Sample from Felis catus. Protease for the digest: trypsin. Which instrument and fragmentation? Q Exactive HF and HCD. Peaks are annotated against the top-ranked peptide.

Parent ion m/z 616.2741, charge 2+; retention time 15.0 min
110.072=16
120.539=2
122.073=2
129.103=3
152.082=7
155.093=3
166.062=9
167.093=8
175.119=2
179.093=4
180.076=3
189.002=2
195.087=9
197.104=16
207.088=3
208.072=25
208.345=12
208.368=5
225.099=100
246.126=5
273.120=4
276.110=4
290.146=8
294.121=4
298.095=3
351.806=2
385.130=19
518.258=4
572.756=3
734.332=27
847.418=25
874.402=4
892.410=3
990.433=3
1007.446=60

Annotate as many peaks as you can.
290.146 is y2 +RD, 518.258 is y4 +VE, 734.332 is y6 +SE, 847.418 is y7 +I, 1007.446 is y8 +C[+57.0215], 572.756 is y9++ +H, 225.099 is b2 +SH, 385.130 is b3 +C[+57.0215], 273.120 is y2-NH3, 207.088 is b2-H2O, 197.104 is a2, 298.095 is internal-HC[+57.0215], 110.072 is imm. H

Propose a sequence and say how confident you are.
* SHC[+57.0215]ISEVERD (prob. 99%)

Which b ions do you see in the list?
b2 and b3.

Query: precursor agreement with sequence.
Error in ppm: +3.0 (calculated m/z 616.2722).

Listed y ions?
y2, y4, y6, y7, y8 and y9.